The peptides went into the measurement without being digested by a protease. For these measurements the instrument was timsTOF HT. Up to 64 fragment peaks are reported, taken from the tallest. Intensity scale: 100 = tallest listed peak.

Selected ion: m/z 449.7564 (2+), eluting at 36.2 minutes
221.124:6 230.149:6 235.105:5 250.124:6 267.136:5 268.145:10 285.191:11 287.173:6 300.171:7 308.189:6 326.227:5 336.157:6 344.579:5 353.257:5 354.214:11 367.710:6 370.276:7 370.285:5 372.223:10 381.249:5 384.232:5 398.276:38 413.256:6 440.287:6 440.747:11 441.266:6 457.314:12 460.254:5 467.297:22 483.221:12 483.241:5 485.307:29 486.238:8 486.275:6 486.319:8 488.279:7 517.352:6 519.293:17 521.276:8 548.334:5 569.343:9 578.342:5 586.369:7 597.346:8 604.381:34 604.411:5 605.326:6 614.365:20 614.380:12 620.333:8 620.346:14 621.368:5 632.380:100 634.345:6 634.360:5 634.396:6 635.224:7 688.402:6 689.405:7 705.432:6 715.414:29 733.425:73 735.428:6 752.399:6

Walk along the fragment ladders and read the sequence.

The 2+ precursor ion, m/z 449.7564, has neutral mass 897.498 Da.

b ladder (N-terminus first), start = proton (1.007):
b 285.191: +284.184 = a mass that would fit K + R
b 398.276: +113.085 = L/I
b 485.307: +87.031 = S
b 632.380: +147.073 = F
b 733.425: +101.045 = T
Last b ion to whole peptide (MH+, less water): 147.07 = F

What the steps support is {284.184}LSFTF; they leave the rest open. L = Leu or Ile.

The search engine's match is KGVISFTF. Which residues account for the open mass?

284.184 = KGV (calculated 284.185)
Total: 897.496 Da calculated, 897.498 Da from the precursor.

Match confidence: 0.99
Fragment assignments: {"267.136": "y_2", "285.191": "b_3", "398.276": "b_4", "485.307": "b_5", "632.380": "b_6", "733.425": "b_7", "483.221": "y_4-H2O", "752.399": "y_7-H2O", "381.249": "b_4-NH3", "467.297": "b_5-H2O", "614.365": "b_6-H2O", "715.414": "b_7-H2O", "457.314": "a_5", "604.381": "a_6", "705.432": "a_7", "440.747": "p-H2O(2+)", "235.105": "int. SF", "336.157": "int. SFT"}